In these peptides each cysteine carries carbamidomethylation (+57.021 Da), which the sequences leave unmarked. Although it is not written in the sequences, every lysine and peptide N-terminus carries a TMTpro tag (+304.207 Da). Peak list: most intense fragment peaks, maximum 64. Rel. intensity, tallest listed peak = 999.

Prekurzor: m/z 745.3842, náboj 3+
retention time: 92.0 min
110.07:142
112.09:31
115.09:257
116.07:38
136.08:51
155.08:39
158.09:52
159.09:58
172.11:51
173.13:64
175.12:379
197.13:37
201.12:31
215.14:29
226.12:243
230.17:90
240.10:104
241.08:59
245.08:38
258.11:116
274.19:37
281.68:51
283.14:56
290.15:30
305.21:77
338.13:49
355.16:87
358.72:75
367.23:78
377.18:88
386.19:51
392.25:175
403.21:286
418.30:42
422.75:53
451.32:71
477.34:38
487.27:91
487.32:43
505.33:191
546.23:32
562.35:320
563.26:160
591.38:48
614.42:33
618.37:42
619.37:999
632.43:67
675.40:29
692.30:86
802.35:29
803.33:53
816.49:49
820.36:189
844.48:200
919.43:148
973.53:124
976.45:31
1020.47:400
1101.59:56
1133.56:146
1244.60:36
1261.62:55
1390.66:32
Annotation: 112.09: imm(R-17); 155.08: internal GP; 158.09: y1-17; 159.09: imm(W); 173.13: internal TV-28; 175.12: y1; 197.13: internal IT-18; 201.12: internal TV; 215.14: internal IT; 226.12: internal PQ; 240.10: internal QE-18; 258.11: internal QE; 283.14: internal GPQ; 290.15: y2; 305.21: cleaved tag; 355.16: internal PQE; 377.18: y3; 392.25: b1; 477.34: a2; 487.32: b2-18; 505.33: b2; 546.23: y4-17; 562.35: b3; 563.26: y4; 591.38: a4; 619.37: b4; 692.30: y5; 802.35: y6-18; 803.33: y6-17; 816.49: a6; 820.36: y6; 844.48: b6; 919.43: y7; 973.53: b7; 1020.47: y8; 1101.59: b8; 1133.56: y9; 1244.60: y10-17; 1261.62: y10; 1390.66: y11
Putative peptide: SIGGPQEQITVQEWSDR 99%
Cleavages seen: 15 of 16
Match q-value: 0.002
Stretches of unproven order: P5-Q6

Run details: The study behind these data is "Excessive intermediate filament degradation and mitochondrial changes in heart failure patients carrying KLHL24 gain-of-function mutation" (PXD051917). Source organism: Homo sapiens. Digest: trypsin. Fragmentation: HCD; instrument: Orbitrap Exploris 480.